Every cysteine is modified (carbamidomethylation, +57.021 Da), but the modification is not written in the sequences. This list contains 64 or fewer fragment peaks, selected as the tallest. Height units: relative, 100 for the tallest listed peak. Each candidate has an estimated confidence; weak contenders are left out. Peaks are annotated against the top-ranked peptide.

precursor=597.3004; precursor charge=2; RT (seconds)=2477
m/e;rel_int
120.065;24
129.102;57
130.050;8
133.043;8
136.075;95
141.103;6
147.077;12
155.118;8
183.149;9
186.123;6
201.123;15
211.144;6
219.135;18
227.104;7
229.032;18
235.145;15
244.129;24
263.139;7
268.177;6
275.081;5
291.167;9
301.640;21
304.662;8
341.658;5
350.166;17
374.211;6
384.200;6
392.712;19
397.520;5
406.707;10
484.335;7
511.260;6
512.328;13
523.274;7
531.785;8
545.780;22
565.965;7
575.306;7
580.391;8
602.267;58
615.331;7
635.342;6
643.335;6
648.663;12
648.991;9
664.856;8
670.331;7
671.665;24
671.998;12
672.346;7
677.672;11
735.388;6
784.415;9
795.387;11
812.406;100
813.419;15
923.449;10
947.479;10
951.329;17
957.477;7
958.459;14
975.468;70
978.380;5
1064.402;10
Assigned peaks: y1 (120.065), y2 (219.135), b5 (602.267), b5++ (301.640), b6++ (350.166), b7 (812.406), b7++ (406.707), b8 (975.468), y2-H2O (201.123), b7-NH3 (795.387), a7 (784.415), a8 (947.479), int PL-CO (183.149), int PL (211.144), int YV-CO (235.145), int YV (263.139), int NC (275.081), imm. C(cam) (133.043), imm. Y (136.075)
Best match: KQANCPLYVT (0.99)
Modified residues: only the fixed ones | Molecular formula: C52H84N14O16S | Monoisotopic mass: 1192.5910 Da | Precursor error: -4.0 ppm | Explained intensity: 51% | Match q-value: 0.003 | Taxon: Homo sapiens | Order taken from the database: K1-C5

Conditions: Sample: Homo sapiens. The digest was prepared with Lys-N. Spectra from Orbitrap Eclipse, fragmentation method HCD.